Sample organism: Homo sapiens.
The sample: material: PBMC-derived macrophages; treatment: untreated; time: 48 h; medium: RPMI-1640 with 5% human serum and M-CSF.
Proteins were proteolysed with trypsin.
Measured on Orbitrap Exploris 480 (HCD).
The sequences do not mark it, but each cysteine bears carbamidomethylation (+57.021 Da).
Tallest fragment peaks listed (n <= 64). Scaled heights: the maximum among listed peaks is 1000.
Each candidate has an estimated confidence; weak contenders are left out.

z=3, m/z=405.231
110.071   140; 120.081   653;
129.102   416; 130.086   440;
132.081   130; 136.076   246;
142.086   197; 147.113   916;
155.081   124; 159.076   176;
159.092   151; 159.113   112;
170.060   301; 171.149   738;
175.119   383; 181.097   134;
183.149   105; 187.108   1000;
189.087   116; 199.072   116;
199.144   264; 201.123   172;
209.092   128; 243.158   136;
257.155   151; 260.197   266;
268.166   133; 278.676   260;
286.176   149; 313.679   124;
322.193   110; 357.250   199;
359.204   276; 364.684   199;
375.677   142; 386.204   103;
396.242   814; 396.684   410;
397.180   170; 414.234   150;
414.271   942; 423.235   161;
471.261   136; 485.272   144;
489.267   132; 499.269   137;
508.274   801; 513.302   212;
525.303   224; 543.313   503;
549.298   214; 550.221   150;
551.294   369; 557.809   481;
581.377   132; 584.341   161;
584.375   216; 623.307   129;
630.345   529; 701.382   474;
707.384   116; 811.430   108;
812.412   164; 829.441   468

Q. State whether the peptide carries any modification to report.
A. Modifications to report: none.

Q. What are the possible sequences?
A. {"ASASLLDAQPLK": 0.99}

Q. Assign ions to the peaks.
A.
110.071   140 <n/a>; 120.081   653 <n/a>;
129.102   416 <y1-H2O>; 130.086   440 <y1-NH3>;
132.081   130 <n/a>; 136.076   246 <n/a>;
142.086   197 <n/a>; 147.113   916 <y1>;
155.081   124 <n/a>; 159.076   176 <b2>;
159.092   151 <n/a>; 159.113   112 <n/a>;
170.060   301 <n/a>; 171.149   738 <n/a>;
175.119   383 <n/a>; 181.097   134 <n/a>;
183.149   105 <n/a>; 187.108   1000 <n/a>;
189.087   116 <n/a>; 199.072   116 <n/a>;
199.144   264 <n/a>; 201.123   172 <n/a>;
209.092   128 <n/a>; 243.158   136 <y4^2>;
257.155   151 <n/a>; 260.197   266 <y2>;
268.166   133 <n/a>; 278.676   260 <y5^2>;
286.176   149 <n/a>; 313.679   124 <n/a>;
322.193   110 <n/a>; 357.250   199 <y3>;
359.204   276 <n/a>; 364.684   199 <n/a>;
375.677   142 <n/a>; 386.204   103 <n/a>;
396.242   814 <n/a>; 396.684   410 <n/a>;
397.180   170 <n/a>; 414.234   150 <n/a>;
414.271   942 <n/a>; 423.235   161 <n/a>;
471.261   136 <n/a>; 485.272   144 <n/a>;
489.267   132 <n/a>; 499.269   137 <n/a>;
508.274   801 <n/a>; 513.302   212 <n/a>;
525.303   224 <b6-H2O>; 543.313   503 <b6>;
549.298   214 <n/a>; 550.221   150 <n/a>;
551.294   369 <n/a>; 557.809   481 <n/a>;
581.377   132 <n/a>; 584.341   161 <n/a>;
584.375   216 <n/a>; 623.307   129 <n/a>;
630.345   529 <n/a>; 701.382   474 <n/a>;
707.384   116 <n/a>; 811.430   108 <n/a>;
812.412   164 <n/a>; 829.441   468 <n/a>

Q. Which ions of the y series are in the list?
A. y1, y2, y3, y4 and y5.